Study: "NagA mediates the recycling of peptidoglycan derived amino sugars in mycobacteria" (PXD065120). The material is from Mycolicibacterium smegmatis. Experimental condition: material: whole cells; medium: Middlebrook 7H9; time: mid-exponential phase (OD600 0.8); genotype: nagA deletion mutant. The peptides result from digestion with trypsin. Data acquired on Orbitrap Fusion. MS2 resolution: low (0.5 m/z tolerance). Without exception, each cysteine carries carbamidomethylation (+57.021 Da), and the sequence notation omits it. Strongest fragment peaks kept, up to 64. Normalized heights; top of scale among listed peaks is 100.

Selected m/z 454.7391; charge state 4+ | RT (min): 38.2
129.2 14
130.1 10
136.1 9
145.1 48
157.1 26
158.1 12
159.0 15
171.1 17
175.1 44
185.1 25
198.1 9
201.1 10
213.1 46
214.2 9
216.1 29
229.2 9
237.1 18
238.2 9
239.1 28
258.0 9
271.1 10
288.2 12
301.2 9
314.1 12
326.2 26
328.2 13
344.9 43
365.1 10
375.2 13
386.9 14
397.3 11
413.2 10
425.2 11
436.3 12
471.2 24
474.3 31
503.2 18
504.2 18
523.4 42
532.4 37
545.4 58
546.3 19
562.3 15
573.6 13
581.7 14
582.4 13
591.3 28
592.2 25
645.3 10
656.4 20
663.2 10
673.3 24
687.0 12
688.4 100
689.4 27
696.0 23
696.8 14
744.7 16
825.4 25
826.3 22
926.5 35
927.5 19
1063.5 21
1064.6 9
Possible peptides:
  SGALPDLVHTHPSETVR (prob. 0.99)
Precursor error: -0.1 ppm
Bonds covered: 11 of 16
Protein match: Cystathionine beta-synthase (MSMEG_5270, A0R2X8)
Protein positions: 337-353
Taxon: Mycolicibacterium smegmatis
Order not fixed by the main ion series: S1-G2, L4-P5, D6-V8, T15-V16
Peaks accounted for: 145.1 (b2); 157.1 (y1-H2O); 175.1 (y1); 198.1 (b3-H2O); 216.1 (b3); 344.9 (y6²⁺); 375.2 (y3); 413.2 (y7²⁺); 504.2 (y4); 523.4 (y9-H2O²⁺ or b6-H2O); 532.4 (y9²⁺); 591.3 (y5); 688.4 (y6); 689.4 (y6 isotope); 696.0 (y12²⁺); 825.4 (y7); 926.5 (y8); 927.5 (y8 isotope); 1063.5 (y9); 1064.6 (y9 isotope)